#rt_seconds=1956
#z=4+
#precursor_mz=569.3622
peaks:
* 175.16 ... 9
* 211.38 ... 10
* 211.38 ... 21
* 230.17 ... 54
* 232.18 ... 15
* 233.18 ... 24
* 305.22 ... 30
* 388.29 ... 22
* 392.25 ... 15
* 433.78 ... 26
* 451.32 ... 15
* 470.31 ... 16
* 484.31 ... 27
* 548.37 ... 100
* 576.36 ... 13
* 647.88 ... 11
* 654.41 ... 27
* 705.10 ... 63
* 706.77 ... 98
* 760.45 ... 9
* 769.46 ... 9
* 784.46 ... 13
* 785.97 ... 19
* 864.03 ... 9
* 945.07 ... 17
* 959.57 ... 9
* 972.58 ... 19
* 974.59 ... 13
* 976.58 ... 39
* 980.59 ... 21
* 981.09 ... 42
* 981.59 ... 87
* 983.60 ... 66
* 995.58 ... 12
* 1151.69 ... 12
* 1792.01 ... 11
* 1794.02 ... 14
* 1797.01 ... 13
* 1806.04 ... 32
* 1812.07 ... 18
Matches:
1. (+304.21)-K(+304.21)ETPTEK(+304.21)PK(+304.21) (99%)
Mods: a TMTpro tag on the N-terminus, a TMTpro tag on K1, a TMTpro tag on K7 and a TMTpro tag on K9
Calculated mass: 2273.4101 Da
Precursor error: +4.2 ppm
Matched intensity: 26%
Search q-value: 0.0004
Species: Mus musculus
Observed mass: 2273.420 Da
Residues whose order the peaks leave open: P4-E6
Marked peaks: 305.22 (intact tag), 433.78 (b2++), 451.32 (y1), 484.31 (b3++), 548.37 (y2), 576.36 (b7+++), 647.88 (b6++), 654.41 (y6++), 760.45 (y8-H2O++), 769.46 (y8++), 864.03 (b7++)

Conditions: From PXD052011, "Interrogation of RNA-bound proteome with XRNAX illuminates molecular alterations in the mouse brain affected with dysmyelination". Sample: Mus musculus. Digestion enzyme: trypsin. Instrument: Q Exactive HF-X (fragmentation by HCD).